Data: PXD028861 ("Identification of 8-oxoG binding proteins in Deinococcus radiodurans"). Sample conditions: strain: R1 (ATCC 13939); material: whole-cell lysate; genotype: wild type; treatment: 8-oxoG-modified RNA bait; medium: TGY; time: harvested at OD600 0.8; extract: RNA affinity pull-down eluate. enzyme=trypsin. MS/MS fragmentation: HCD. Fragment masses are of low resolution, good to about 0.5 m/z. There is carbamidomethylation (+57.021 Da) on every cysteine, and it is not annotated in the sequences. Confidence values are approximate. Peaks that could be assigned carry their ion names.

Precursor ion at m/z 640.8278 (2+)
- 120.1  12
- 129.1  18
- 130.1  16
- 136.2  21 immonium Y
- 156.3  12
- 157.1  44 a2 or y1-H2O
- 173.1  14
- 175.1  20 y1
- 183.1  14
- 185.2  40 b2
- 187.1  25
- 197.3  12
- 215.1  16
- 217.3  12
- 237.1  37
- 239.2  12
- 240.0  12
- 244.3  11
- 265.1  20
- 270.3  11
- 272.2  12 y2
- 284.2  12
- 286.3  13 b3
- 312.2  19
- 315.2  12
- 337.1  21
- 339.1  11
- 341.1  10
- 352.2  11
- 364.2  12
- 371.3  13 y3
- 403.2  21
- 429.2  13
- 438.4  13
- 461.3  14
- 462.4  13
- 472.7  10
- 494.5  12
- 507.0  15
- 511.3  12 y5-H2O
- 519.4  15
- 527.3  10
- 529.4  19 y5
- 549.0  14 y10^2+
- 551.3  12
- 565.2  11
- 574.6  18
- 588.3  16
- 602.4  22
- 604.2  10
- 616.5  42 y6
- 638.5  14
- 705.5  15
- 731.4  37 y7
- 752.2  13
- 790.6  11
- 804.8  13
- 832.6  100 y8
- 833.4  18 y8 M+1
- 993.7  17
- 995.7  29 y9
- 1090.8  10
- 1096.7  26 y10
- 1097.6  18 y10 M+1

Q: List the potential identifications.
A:
  ALTYTDSGTVPR, 0.99

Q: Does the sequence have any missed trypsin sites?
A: Missed cleavages: none.

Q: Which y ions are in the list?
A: y1, y2, y3, y5, y6, y7, y8, y9 and y10.

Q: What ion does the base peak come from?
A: The ion y8 gives the peak at m/z 832.6; it corresponds to the last 8 residues (TDSGTVPR), charge 1+.